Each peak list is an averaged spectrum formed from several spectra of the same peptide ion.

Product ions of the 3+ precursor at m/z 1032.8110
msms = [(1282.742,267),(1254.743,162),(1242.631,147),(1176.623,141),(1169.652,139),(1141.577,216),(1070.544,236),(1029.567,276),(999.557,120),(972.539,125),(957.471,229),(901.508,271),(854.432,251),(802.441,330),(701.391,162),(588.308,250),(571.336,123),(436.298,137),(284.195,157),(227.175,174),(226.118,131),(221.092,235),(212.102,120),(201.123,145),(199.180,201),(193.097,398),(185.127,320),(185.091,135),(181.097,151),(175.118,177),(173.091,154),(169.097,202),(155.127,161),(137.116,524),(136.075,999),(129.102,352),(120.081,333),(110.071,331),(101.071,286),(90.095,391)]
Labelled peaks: {"Imm-Q": 101.07, "Imm-F": 120.08, "y1": 175.12, "y5": 588.31, "y6": 701.39, "y7": 802.44, "y8": 901.51, "y9": 972.54, "y10": 1029.57, "y11": 1176.62}
Proposed sequence: VCPQDRLCEGSC(+57.02)TLNDEFGAVTIGNIER
How sure: fairly confident, 90%
Elemental formula: C127H206N38O46S3 | Explained intensity: 24% | Source protein: Glutamate synthase [NADPH] small chain (gltD, P09832) | Protein positions: 97-124 | Protein's organism: Escherichia coli

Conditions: Source organism: Escherichia coli. Fragmentation used: HCD.